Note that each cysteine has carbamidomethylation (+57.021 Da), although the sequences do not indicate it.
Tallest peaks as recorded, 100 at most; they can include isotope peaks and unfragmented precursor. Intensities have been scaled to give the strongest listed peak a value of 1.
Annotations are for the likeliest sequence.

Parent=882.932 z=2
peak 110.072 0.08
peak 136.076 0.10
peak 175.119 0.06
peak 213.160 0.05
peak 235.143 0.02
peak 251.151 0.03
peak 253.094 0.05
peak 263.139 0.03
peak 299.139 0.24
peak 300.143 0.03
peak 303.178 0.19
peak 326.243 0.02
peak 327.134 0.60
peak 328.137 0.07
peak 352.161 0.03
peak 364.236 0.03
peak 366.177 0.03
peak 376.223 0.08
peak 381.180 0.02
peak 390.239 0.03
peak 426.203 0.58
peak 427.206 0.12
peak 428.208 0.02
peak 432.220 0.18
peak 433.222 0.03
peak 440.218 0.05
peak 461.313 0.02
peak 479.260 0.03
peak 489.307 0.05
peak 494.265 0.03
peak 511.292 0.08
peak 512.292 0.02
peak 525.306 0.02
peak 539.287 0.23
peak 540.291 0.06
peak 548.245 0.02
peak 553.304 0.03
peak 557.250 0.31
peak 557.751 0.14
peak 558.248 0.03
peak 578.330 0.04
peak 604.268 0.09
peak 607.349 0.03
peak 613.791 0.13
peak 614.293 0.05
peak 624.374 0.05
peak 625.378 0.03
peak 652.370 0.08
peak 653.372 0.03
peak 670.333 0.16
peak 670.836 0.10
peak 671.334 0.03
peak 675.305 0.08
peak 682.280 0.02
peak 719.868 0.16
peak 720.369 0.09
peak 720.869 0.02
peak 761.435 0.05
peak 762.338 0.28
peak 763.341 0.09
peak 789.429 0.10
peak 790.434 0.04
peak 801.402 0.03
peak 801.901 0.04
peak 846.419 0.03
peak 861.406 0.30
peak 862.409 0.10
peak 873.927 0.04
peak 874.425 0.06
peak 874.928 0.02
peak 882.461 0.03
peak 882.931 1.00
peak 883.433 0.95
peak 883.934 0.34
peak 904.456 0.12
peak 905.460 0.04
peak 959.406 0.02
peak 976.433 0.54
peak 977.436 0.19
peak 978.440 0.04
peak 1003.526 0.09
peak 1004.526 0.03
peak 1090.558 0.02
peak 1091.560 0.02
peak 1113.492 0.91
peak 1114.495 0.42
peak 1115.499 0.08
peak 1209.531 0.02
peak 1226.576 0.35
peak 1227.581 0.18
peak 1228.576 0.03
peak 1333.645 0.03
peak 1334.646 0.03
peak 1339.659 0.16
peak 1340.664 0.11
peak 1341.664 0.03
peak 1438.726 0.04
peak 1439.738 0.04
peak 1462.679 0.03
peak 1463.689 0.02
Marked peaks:
| m/z | ion |
|---|---|
| 110.072 | imm. H |
| 136.076 | imm. Y |
| 175.119 | y1 |
| 213.160 | internal VL |
| 235.143 | internal YV-28 |
| 251.151 | internal LH |
| 253.094 | internal HD |
| 263.139 | internal YV |
| 299.139 | a2 |
| 300.143 | a2 13C |
| 303.178 | y2 |
| 326.243 | internal VLL |
| 327.134 | b2 |
| 328.137 | b2 13C |
| 352.161 | internal HDV |
| 364.236 | internal LLH |
| 366.177 | internal LHD |
| 376.223 | internal YVL |
| 426.203 | b3 |
| 427.206 | b3 13C |
| 428.208 | b3 13C2 |
| 432.220 | y3 |
| 433.222 | y3 13C |
| 479.260 | internal LLHD |
| 489.307 | internal YVLL |
| 511.292 | a4 |
| 512.292 | a4 13C |
| 539.287 | b4 |
| 540.291 | b4 13C |
| 548.245 | y10-18^2+ |
| 557.250 | y10^2+ |
| 557.751 | y10^2+ 13C |
| 558.248 | y10^2+ 13C2 |
| 604.268 | y5 |
| 613.791 | y11^2+ |
| 614.293 | y11^2+ 13C |
| 624.374 | a5 |
| 625.378 | a5 13C |
| 652.370 | b5 |
| 653.372 | b5 13C |
| 670.333 | y12^2+ |
| 670.836 | y12^2+ 13C |
| 671.334 | y12^2+ 13C2 |
| 675.305 | y6 |
| 719.868 | y13^2+ |
| 720.369 | y13^2+ 13C |
| 720.869 | y13^2+ 13C2 |
| 761.435 | a6 |
| 762.338 | y7 |
| 763.341 | y7 13C |
| 789.429 | b6 |
| 790.434 | b6 13C |
| 801.402 | y14^2+ |
| 801.901 | y14^2+ 13C |
| 861.406 | y8 |
| 862.409 | y8 13C |
| 873.927 | precursor-18^2+ |
| 874.425 | precursor-17^2+ |
| 874.928 | precursor-17^2+ 13C |
| 882.931 | precursor^2+ |
| 883.433 | precursor^2+ 13C |
| 883.934 | precursor^2+ 13C2 |
| 904.456 | b7 |
| 905.460 | b7 13C |
| 959.406 | y9-17 |
| 976.433 | y9 |
| 977.436 | y9 13C |
| 978.440 | y9 13C2 |
| 1003.526 | b8 |
| 1004.526 | b8 13C |
| 1090.558 | b9 |
| 1091.560 | b9 13C |
| 1113.492 | y10 |
| 1114.495 | y10 13C |
| 1115.499 | y10 13C2 |
| 1226.576 | y11 |
| 1227.581 | y11 13C |
| 1228.576 | y11 13C2 |
| 1333.645 | b12 |
| 1334.646 | b12 13C |
| 1339.659 | y12 |
| 1340.664 | y12 13C |
| 1341.664 | y12 13C2 |
| 1438.726 | y13 |
| 1439.738 | y13 13C |
| 1462.679 | b13 |
| 1463.689 | b13 13C |
Ranked matches:
1. YYVLLHDVSAGDEQR, probability 99%
Modifications: none | Matched intensity: 97% | Protein match: Trafficking protein particle complex subunit 8 (TRAPPC8, Q9Y2L5) | Location: 192-206 | Neutral mass: 1763.849 Da | Order taken from the database: G11-D12

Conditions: Sample: Homo sapiens. Recorded for this sample: material: bladder tissue; method: LC-MS/MS, Q Exactive HF. Digestion of the proteins employed trypsin. Fragmented using HCD.